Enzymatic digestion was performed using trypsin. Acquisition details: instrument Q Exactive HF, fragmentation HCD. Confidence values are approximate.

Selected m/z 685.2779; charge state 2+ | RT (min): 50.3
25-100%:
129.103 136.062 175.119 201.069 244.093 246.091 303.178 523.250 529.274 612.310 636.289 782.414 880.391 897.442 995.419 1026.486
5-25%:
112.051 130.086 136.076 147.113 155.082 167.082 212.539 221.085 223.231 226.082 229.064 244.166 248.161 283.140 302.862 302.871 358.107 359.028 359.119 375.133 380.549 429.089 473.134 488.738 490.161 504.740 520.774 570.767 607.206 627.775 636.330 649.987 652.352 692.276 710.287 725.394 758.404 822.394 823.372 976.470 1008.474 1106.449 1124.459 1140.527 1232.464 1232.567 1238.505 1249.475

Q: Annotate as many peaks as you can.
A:
ion	m/z
y1	175.119
y2	303.178
y4	529.274
y5	710.287
y6	823.372
y7	880.391
y8	995.419
y9	1124.459
y10	1238.505
b2	246.091
b3	375.133
b4	490.161
y5-H3PO4	612.310
y5-H2O	692.276
y6-H3PO4	725.394
y7-H3PO4	782.414
y8-H3PO4	897.442
y9-H3PO4	1026.486
y9-H2O	1106.449
y10-H3PO4	1140.527
y10-H3PO4^2+	570.767
b2-NH3	229.064
b3-NH3	358.107
b4-NH3	473.134
parent-H3PO4^2+	636.289
internal-NE-H2O	226.082
internal-NE	244.093
internal-NED	359.119

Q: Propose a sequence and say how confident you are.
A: MNEDGLT[Phospho]PEQR (confidence 99%)

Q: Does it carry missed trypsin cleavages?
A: No missed sites.